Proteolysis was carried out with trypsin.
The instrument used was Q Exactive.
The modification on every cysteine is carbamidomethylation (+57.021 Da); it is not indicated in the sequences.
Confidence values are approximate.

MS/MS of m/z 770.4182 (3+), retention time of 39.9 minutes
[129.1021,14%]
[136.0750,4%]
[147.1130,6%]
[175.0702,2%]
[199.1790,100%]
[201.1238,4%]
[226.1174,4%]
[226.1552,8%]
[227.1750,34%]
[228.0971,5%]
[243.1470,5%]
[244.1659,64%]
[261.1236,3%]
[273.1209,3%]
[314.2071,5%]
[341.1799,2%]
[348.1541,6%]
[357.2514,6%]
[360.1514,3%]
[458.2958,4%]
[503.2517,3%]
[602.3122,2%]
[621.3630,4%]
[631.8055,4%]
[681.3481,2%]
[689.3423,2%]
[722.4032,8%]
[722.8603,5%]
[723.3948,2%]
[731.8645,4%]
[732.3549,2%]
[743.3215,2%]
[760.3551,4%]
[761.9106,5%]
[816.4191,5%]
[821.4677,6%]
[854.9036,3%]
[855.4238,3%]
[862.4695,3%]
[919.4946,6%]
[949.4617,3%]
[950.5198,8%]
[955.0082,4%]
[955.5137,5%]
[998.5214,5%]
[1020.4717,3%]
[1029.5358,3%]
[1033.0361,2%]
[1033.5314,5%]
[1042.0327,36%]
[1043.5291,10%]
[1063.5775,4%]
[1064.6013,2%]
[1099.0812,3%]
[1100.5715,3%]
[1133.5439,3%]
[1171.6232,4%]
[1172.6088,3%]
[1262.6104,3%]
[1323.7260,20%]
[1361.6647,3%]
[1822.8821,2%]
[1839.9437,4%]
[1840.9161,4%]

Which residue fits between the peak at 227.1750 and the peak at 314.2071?
The distance between the peaks is 87.0321, which fits the residue mass of serine (S), 87.0320.

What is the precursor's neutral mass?
The value is 2308.233 Da, the product of (m/z − 1.00728) and 3.

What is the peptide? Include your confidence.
{"LISSANSANKPYIEVTYTIPK": "near certain"}

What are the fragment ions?
147.1130: y1; 244.1659: y2; 357.2514: y3; 458.2958: y4; 621.3630: y5; 722.4032: y6; 821.4677: y7; 950.5198: y8; 1323.7260: y11; 862.4695: y15^2+; 919.4946: y16^2+; 955.0082: y17^2+; 998.5214: y18^2+; 1042.0327: y19^2+; 227.1750: b2; 314.2071: b3; 1033.5314: b19^2+; 129.1021: y1-H2O; 226.1552: y2-H2O; 1033.0361: y19-H2O^2+; 199.1790: a2; 175.0702: internal SS; 201.1238: internal IS; 243.1470: internal NK; 261.1236: internal PY; 273.1209: internal SAN; 360.1514: internal SSAN; 503.2517: internal PYIE; 136.0750: immonium Y; 955.5137: y17^2+ isotope

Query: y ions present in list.
y1, y2, y3, y4, y5, y6, y7, y8, y11, y15, y16, y17, y18 and y19.

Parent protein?
tRNA nuclease WapA (wapA, Q07833), residues 469 to 489.